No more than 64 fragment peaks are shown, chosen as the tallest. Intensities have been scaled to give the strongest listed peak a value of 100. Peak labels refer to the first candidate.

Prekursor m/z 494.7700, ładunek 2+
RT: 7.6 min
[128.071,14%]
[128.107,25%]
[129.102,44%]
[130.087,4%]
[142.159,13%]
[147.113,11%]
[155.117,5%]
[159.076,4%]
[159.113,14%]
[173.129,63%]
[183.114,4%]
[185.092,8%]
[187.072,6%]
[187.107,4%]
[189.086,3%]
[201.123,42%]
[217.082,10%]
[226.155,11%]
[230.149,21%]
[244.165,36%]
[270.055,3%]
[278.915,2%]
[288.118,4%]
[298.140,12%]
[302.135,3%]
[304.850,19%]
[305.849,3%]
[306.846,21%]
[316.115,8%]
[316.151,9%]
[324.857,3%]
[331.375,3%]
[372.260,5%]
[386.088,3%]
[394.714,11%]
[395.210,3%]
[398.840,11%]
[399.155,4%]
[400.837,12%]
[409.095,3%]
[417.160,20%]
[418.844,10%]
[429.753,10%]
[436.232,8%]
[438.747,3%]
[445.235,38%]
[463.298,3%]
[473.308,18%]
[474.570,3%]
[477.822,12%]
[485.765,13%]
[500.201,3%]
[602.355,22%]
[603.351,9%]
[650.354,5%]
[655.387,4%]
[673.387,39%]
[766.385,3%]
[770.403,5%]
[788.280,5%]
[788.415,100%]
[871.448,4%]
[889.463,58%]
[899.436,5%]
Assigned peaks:
y1+ +K	147.113
y2+ +P	244.165
y3+ +K	372.260
y4+ +T	473.308
y5+ +E	602.355
y6+ +A	673.387
y7+ +D	788.415
y7++	394.714
y8+ +T	889.463
y8++	445.235
b2+ +VT	201.123
b3+ +D	316.151
y1-H2O+	129.102
y1-NH3+	130.087
y2-H2O+	226.155
y7-H2O+	770.403
y8-H2O+	871.448
y8-H2O++	436.232
b2-H2O+	183.114
b3-H2O+	298.140
a2+	173.129
prec-H2O++	485.765
DA-CO internal	159.076
DA internal	187.072
TD-CO internal	189.086
TD internal	217.082
TK internal	230.149
TDA internal	288.118
AET internal	302.135
DAE internal	316.115
TDAE internal	417.160
Proposed sequence: VTDAETKPK
Assignment confidence: 99%
Molecular formula: C42H73N11O16; Calculated monoisotopic mass: 987.5237 Da; Protein: Mitotic checkpoint protein BUB3 (BUB3, O43684); Organism: Homo sapiens; Measured neutral mass: 987.525 Da; Residues whose order the peaks leave open: none

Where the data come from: Sample: Homo sapiens. Sample details: strain: SUP-B15; material: cells; extract: HLA class I bound peptides (immunoprecipitation); method: Q Exactive. The data were collected using HCD fragmentation.